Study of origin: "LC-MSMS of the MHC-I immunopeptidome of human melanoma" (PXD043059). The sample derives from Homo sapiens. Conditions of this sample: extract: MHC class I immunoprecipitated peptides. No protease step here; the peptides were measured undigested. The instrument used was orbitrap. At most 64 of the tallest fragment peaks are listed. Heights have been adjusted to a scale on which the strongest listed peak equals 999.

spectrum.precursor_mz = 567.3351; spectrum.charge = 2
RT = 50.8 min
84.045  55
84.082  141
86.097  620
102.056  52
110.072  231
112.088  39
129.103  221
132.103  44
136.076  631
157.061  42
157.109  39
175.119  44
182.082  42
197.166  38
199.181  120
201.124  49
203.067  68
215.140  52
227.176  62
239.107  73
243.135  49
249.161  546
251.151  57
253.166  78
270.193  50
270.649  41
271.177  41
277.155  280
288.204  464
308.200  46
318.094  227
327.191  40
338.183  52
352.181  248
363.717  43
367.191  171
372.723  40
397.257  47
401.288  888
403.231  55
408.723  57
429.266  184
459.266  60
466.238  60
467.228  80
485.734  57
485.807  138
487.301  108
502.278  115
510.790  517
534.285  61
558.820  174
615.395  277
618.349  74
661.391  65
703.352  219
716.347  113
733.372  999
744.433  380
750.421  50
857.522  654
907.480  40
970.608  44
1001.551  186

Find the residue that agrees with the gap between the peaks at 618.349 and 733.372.
Observed difference: 115.023. Matching residue: aspartate (D). Residue mass: 115.027.

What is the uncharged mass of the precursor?
1132.656 Da, obtained as 2 × (m/z − 1.00728).

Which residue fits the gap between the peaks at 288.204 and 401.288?
The gap amounts to 113.084; the matching residue is leucine or isoleucine (L/I) at residue mass 113.084.

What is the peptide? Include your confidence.
- RLNPHDIRL, 98%

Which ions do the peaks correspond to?
b6 733.372; y3 401.288; immonium L/I 86.097; y2 288.204; immonium H 110.072; parent-NH3++ 558.820; b6++ 367.191; b6-NH3 716.347; b2-NH3 253.166; b5 618.349; b2 270.193; y6 750.421; y1 132.103; y2-NH3 271.177; y5++ 327.191; immonium R-NH3 112.088
Likely interfering peptide: YLLEKNRVV/2 at m/z 567.34, with b2 277.155; y4 487.301; y5 615.395; y7 857.522; y8 970.608